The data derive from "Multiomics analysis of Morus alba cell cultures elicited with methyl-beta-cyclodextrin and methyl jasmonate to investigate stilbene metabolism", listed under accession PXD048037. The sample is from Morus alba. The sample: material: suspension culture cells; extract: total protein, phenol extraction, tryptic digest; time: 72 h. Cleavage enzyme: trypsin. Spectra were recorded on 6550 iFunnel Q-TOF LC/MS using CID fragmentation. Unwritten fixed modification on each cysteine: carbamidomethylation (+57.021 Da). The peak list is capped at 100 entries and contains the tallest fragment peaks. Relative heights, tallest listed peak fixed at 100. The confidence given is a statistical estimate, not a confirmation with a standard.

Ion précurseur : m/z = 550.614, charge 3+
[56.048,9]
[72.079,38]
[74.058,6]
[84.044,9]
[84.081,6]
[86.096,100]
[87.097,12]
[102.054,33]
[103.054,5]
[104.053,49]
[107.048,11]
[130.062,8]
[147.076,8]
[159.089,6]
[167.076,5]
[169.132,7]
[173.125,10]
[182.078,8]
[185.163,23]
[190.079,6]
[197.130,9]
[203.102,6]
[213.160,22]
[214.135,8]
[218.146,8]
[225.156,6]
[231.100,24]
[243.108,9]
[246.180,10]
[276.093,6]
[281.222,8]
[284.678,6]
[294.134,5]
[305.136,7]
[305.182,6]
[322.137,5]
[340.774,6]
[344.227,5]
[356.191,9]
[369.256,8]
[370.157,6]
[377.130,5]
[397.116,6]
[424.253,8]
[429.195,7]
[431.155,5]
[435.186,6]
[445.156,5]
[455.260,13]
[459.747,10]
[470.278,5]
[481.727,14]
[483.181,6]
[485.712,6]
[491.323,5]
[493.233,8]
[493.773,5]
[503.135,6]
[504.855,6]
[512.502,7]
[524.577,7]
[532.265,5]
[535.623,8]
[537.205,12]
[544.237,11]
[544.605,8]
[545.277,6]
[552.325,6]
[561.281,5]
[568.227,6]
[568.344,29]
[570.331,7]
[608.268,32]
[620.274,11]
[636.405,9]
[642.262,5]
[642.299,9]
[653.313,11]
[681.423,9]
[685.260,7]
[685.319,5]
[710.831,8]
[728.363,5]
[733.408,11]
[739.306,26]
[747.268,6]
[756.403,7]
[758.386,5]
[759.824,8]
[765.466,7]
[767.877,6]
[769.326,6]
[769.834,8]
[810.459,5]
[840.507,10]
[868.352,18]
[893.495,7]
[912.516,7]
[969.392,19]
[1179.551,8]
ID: VLNQLLTEMDGMSAK (0.99)
PTMs: none
Chemical formula: C69H120N18O24S2
Theoretical neutral mass: 1648.8164 Da
Matched intensity: 48%
Protein match: Cell division cycle protein 48-like protein (L484_024355, W9RWY6)
Protein positions: 590-604
Measured neutral mass: 1648.820 Da
Fragment annotation:
ion	m/z
V immonium	72.079
T immonium	74.058
E-H2O immonium	84.044
K-NH3 immonium	84.081
L/I immonium	86.096
E immonium	102.054
M immonium	104.053
a2	185.163
b2	213.160
y2	218.146
NQ internal	243.108
y3	305.182
LNQ internal	356.191
y7 2+	370.157
b4	455.260
parent-H2O 3+	544.605
b5	568.344
y6	608.268
y12-H2O 2+	653.313
b6	681.423
y13-NH3 2+	710.831
y7	739.306
y8	868.352
b8-H2O	893.495
y9	969.392